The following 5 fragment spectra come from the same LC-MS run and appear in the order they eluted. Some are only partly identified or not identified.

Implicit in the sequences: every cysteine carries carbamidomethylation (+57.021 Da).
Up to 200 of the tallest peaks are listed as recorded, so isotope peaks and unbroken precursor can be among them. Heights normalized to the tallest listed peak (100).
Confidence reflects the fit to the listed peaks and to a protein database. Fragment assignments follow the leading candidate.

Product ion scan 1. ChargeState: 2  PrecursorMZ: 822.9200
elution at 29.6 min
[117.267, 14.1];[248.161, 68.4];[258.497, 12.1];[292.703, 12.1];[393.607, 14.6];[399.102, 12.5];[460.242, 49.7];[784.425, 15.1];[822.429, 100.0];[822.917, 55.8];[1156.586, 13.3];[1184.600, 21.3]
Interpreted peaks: 248.161 y2 +TK | 460.242 y4 +PD | 784.425 b7 | 1184.600 b11
ID: RDINVSVGSQQPDTK as its M+1 isotope 60%
Measured neutral mass: 1643.825 Da (M+1 peak)

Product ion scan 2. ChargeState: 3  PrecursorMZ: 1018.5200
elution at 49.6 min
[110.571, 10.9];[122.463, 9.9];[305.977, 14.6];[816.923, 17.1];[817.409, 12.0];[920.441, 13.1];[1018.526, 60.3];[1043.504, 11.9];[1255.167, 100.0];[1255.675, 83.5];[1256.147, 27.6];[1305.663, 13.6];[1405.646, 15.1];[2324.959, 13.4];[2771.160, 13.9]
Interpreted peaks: 920.441 y7 | 816.923 y13++ | 1255.167 y22++ | 1305.663 b13 | 1255.675 y22++ isotope
ID: DKDGQPQVVPVAADQREVTVYNLEPER as its M+1 isotope 60%
Measured neutral mass: 3052.538 Da (M+1 peak)

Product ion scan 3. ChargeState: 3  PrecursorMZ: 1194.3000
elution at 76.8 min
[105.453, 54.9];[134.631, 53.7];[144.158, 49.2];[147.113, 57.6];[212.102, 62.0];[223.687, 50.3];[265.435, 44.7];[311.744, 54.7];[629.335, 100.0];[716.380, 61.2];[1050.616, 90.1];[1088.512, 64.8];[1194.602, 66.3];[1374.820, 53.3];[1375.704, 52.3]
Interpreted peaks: 147.113 y1 +K | 629.335 y5 | 716.380 y6 +S | 1088.512 y9 +GEW | 1050.616 b10 | 1374.820 b13 +PNI | 212.102 internal PN
ID: RITTVPLPTAPNIPIIDYEVSISGEWSPWQAK as its M+2 isotope 55%
Measured neutral mass: 3579.878 Da (M+2 peak)

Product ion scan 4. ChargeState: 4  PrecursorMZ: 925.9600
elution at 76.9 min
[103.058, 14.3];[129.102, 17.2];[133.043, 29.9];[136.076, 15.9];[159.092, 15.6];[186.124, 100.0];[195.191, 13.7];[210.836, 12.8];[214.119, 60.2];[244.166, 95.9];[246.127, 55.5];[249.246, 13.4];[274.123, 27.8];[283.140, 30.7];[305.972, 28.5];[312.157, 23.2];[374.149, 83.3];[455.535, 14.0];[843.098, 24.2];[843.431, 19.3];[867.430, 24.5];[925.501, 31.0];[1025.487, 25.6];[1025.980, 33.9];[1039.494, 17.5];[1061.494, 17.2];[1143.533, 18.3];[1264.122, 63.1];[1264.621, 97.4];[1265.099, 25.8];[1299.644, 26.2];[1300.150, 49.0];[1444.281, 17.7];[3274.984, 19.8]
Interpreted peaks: 244.166 y2 +PK | 1264.122 y24++ | 843.098 y24+++ | 1299.644 y25++ +A | 214.119 b2 +NV | 374.149 b3 +C | 129.102 y1-H2O | 186.124 a2 | 246.127 internal CL-CO | 274.123 internal CL | 283.140 internal PAN | 133.043 C(cam) immonium | 136.076 Y immonium | 159.092 W immonium | 843.431 y24+++ isotope | 1264.621 y24++ isotope | 1300.150 y25++ isotope
ID: NVCLWDTLVAPANSLVHAFTCHDSGATVLAYAPK as its M+2 isotope 60%
Measured neutral mass: 3699.811 Da (M+2 peak)

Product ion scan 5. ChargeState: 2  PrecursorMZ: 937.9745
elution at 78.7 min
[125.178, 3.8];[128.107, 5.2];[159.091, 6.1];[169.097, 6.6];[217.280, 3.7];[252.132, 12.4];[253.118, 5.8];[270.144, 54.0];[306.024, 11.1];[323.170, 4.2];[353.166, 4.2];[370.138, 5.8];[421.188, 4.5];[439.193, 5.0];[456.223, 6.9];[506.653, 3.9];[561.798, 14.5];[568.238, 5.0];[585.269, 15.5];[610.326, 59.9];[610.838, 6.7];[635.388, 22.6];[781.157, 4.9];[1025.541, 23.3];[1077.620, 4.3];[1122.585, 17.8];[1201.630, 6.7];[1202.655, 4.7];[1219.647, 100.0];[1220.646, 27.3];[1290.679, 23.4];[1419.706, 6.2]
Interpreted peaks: 635.388 y5 | 1025.541 y9 | 1122.585 y10 +P | 561.798 y10++ | 1219.647 y11 +P | 610.326 y11++ | 1290.679 y12 +A | 1419.706 y13 +E | 270.144 b2 +[+42.0106]-LN | 456.223 b3 +W | 585.269 b4 +E | 1201.630 y11-H2O | 252.132 b2-H2O | 253.118 b2-NH3 | 439.193 b3-NH3 | 568.238 b4-NH3 | 128.107 a1 | 169.097 internal AP | 323.170 internal APPG | 159.091 W immonium | 1220.646 y11 isotope
ID: [+42.0106]-LNWEAPPGAFDSFLLR 30%
Measured neutral mass: 1873.934 Da

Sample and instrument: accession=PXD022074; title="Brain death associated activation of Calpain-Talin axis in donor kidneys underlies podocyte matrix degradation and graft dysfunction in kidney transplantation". The biological material was derived from Homo sapiens. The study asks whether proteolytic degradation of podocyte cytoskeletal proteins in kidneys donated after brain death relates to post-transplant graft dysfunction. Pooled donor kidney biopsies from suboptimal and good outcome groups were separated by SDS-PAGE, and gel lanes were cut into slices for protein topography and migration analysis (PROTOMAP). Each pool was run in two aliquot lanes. Recorded for this sample: run type: fraction series; material: kidney cortex biopsy, pooled; fraction: gel slice 03. The proteins were cleaved with trypsin. The instrument was Q Exactive HF.